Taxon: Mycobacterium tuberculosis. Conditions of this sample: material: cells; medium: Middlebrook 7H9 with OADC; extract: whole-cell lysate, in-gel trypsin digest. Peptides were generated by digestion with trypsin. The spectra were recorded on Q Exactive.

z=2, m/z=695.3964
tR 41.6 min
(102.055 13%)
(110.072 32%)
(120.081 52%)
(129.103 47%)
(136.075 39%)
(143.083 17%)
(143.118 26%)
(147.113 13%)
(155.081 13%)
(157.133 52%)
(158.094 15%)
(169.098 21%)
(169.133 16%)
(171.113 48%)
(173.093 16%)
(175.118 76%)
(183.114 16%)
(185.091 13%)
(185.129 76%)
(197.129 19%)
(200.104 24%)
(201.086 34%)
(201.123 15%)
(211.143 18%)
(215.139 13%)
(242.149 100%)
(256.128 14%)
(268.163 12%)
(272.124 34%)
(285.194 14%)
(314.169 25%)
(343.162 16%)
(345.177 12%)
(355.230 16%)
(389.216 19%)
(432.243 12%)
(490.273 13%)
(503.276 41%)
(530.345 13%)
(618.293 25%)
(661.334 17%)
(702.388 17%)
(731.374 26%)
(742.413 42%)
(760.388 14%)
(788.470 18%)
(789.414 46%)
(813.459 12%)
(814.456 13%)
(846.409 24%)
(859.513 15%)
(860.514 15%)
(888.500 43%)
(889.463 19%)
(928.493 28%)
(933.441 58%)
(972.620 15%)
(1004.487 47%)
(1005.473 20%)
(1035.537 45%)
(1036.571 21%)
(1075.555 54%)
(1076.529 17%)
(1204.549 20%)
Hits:
1. GLALFVSGDNLRK | 99%
Formula: C62H104N18O18
Precursor error: +0.5 ppm
Explained intensity: 25%
Cleavages seen: 8 of 12
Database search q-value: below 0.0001
From protein: Aspartate-semialdehyde dehydrogenase (asd, P9WNX5)
Organism: Mycobacterium tuberculosis
Neutral mass: 1388.778 Da
Assignments: 242.149 -> b3, 120.081 -> Imm-F, 171.113 -> b2, 129.103 -> y1-H2O, 789.414 -> y7, 888.500 -> y8, 143.118 -> a2, 702.388 -> y6, 343.162 -> int. DNL, 355.230 -> b4, 147.113 -> y1, 530.345 -> y4
Looks chimeric with: IAEAASDIDAAWR [z=2] - 175.118 -> y1, 185.129 -> b2, 314.169 -> b3, 503.276 -> y4, 846.409 -> y7, 933.441 -> y8